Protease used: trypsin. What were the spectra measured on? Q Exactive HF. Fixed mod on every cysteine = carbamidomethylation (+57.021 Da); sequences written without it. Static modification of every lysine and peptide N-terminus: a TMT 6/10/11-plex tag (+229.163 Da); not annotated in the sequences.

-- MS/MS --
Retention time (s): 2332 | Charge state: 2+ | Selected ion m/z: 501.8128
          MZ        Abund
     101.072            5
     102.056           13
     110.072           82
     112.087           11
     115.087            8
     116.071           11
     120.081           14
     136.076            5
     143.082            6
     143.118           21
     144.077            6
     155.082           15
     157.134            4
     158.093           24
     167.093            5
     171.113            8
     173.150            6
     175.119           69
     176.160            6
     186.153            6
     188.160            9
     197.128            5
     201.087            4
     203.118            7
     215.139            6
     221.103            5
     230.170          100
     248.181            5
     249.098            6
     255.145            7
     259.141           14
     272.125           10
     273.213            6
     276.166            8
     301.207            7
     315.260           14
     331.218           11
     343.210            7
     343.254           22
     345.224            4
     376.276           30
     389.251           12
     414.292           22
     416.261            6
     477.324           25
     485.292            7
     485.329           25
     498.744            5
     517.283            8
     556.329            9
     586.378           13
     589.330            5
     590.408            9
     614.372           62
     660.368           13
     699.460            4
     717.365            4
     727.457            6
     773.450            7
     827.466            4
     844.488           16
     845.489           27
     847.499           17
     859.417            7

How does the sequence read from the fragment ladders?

Since the precursor at m/z 501.8128 has charge 2+, its neutral mass is 1001.611 Da.

The y ladder begins at 19.018 (water plus a proton) and is read from the C-terminus:
y1 175.119: +156.101 = R
y2 276.166: +101.047 = T
y3 389.251: +113.085 = L/I
y5 589.330: +200.079 = a gap, perhaps A + E
y6 660.368: +71.038 = A
Remaining mass between the last y ion and MH+: 342.25 = L/I with the terminal +229.16

b ladder, starting at 1.007 for a proton, read from the N-terminus:
b1 343.254: +342.247 = L/I with the terminal +229.16
b2 414.292: +71.038 = A
b3 485.329: +71.037 = A
b4 614.372: +129.043 = E
b5 727.457: +113.085 = L/I
Difference between MH+ less water and the last b ion: 257.15 = a gap, perhaps R + T

The peptide LAAEITR is the match, with a theoretical mass of 1001.607 Da. The ladders do not distinguish L from I.

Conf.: 99%
Fragment matches: 102.056 is imm E, 112.087 is imm R-NH3, 158.093 is y1-NH3, 175.119 is y1, 230.170 is cleaved tag, 259.141 is y2-NH3, 272.125 is int AAE, 276.166 is y2, 315.260 is a1, 343.254 is b1, 389.251 is y3, 414.292 is b2, 485.329 is b3, 586.378 is a4, 589.330 is y5, 614.372 is b4, 660.368 is y6, 699.460 is a5, 727.457 is b5